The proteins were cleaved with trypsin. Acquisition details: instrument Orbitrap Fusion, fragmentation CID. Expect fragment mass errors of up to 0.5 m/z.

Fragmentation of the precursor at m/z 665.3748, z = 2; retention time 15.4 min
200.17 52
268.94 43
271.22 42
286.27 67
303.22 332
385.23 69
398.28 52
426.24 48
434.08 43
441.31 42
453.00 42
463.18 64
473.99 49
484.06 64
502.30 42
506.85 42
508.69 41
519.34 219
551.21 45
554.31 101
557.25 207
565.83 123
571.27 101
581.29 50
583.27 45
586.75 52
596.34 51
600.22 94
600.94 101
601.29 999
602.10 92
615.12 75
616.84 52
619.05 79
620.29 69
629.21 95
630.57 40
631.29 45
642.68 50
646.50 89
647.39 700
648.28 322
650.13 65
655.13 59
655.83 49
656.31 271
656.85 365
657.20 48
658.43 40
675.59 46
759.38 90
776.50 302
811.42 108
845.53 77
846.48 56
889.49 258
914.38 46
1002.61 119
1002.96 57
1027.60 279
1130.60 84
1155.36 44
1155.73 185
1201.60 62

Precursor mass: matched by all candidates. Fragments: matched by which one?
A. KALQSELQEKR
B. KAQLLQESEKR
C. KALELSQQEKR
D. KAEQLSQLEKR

The answer is KAQLLQESEKR, option B. b and y ions matched to peaks: 12 for A, 16 for B, 10 for C and 9 for D.

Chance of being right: 0.99
Explained peaks:
  200.17 b2
  286.27 y2-NH3
  303.22 y2
  441.31 b4
  502.30 y4-NH3
  519.34 y4
  554.31 b5
  565.83 y9^2
  601.29 y10^2
  631.29 y5-NH3
  656.85 precursor-H2O^2
  759.38 y6-NH3
  776.50 y6
  811.42 b7
  889.49 y7
  1002.61 y8
  1027.60 b9
  1130.60 y9
  1155.73 b10
  1201.60 y10